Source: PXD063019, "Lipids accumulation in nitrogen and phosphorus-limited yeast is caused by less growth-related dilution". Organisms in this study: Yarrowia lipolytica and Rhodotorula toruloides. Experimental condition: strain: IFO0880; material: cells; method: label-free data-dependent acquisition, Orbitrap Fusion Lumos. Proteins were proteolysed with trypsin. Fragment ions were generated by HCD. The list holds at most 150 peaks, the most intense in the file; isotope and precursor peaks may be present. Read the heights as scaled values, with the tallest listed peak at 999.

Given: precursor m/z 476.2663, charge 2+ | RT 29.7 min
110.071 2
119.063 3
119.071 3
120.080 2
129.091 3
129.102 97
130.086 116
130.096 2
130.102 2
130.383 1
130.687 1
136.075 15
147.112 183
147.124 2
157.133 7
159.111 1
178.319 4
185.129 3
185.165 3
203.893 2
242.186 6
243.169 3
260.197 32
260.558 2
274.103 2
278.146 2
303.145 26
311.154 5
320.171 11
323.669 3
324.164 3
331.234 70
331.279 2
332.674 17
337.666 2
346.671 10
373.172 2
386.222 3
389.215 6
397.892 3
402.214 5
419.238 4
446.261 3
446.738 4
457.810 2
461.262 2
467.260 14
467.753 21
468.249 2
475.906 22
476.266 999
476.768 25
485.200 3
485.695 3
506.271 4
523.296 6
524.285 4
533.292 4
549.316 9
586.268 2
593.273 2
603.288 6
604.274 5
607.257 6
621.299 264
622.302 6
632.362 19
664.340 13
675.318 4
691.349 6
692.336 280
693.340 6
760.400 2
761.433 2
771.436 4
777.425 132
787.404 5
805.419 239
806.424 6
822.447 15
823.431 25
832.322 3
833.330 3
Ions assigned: 129.102 -> y1-18, 130.086 -> y1-17, 136.075 -> imm. Y, 147.112 -> y1, 157.133 -> int(AL-28), 185.129 -> int(AL), 242.186 -> y2-18, 243.169 -> y2-17, 260.197 -> y2, 274.103 -> int(SDA), 303.145 -> b2-17, 311.154 -> b5^2, 320.171 -> b2, 331.234 -> y3, 337.666 -> b6-18^2, 346.671 -> b6^2, 373.172 -> int(VSDA), 386.222 -> y7-17^2, 402.214 -> b3-17, 419.238 -> b3, 446.261 -> y4, 467.260 -> precursor-18^2, 467.753 -> precursor-17^2, 476.266 -> precursor^2, 476.768 -> precursor^2 isotope, 506.271 -> b4, 533.292 -> y5, 603.288 -> b5-18, 604.274 -> b5-17, 621.299 -> b5, 622.302 -> b5 isotope, 632.362 -> y6, 664.340 -> a6, 692.336 -> b6, 693.340 -> b6 isotope, 771.436 -> y7-17, 777.425 -> a7, 787.404 -> b7-18, 805.419 -> b7, 806.424 -> b7 isotope
Likeliest peptide: YRVSDALK (99%)
Modifications: none | Chemical formula: C42H70N12O13 | Monoisotopic mass: 950.5185 Da | Mass error: -0.5 ppm | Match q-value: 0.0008 | Order not shown by the fragments: Y1-R2